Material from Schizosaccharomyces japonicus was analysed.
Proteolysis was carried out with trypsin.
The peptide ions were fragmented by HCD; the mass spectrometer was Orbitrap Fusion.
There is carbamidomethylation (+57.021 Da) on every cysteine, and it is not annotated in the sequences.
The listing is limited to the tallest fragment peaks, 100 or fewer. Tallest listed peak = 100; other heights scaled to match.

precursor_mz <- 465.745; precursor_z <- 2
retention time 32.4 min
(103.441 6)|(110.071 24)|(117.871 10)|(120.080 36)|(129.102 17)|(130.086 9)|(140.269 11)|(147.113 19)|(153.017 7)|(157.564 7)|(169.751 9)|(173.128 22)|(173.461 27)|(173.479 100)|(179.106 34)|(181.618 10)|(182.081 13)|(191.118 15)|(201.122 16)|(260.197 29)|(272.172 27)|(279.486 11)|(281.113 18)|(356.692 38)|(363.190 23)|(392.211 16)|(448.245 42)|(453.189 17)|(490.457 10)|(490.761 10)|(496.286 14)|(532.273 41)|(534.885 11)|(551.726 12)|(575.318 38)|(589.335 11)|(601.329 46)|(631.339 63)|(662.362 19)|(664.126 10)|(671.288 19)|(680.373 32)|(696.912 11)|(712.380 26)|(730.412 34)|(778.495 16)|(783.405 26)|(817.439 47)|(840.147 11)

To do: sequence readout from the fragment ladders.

The precursor, m/z 465.745 with charge state 2+, has neutral mass 929.475 Da.

The y ladder begins at 19.018 (water plus a proton) and is read from the C-terminus:
y1 147.113: +128.095 = K
y2 260.197: +113.084 = L/I
y4 575.318: +315.121 = maybe E + W; order not shown
y5 712.380: +137.062 = H
y6 783.405: +71.025 = A
Interval from the last y ion to the full peptide (MH+): 147.08 = F

That gives FAH<gap 315.121>LK; these steps do not settle the rest. Mass does not tell L from I, so L stands for either.

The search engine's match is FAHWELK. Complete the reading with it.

315.121 Da is WE, whose residues add up to 315.122.
Total: 929.476 Da calculated, 929.475 Da from the precursor.

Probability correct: 95%
Fragment assignments:
ion	m/z
H immonium	110.071
F immonium	120.080
y(1)-H2O	129.102
y(1)-NH3	130.086
y(1)	147.113
a(2)	191.118
y(2)	260.197
y(5)++	356.692
y(6)++	392.211
internal-HWE	453.189
y(4)	575.318
b(5)	671.288
y(5)	712.380
y(6)	783.405